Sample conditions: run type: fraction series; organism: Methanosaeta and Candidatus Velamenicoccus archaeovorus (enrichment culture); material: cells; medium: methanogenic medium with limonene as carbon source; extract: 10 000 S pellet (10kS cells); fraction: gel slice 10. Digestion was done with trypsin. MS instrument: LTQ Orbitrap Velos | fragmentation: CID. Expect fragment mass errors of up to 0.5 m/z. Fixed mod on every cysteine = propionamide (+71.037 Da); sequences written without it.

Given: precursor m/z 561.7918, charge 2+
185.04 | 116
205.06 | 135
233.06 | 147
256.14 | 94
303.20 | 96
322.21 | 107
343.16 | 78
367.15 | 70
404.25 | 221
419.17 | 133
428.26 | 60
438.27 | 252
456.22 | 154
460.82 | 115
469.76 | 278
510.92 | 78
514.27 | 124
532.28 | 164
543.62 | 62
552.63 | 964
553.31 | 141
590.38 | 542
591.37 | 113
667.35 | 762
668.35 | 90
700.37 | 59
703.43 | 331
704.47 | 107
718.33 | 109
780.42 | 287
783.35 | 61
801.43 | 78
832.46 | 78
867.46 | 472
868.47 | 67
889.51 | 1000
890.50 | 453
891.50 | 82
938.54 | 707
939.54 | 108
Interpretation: ALASIDTEFR (0.99)
Share of listed intensity explained: 53%
Cleavages seen: 5 of 9
Observed mass: 1121.569 Da
Order not fixed by the main ion series: A1-L2, D6-E8, F9-R10
Fragment annotation: b2 at 185.04; b3 at 256.14; y2 at 322.21; b4 at 343.16; a5 at 428.26; b5-H2O at 438.27; b5 at 456.22; y8-H2O++ at 460.82; y8++ at 469.76; precursor-H2O++ at 552.63; y5 at 667.35; y5 isotope at 668.35; y6 at 780.42; b8-H2O at 783.35; b8 at 801.43; y7 at 867.46; y7 isotope at 868.47; y8 at 938.54; y8 isotope at 939.54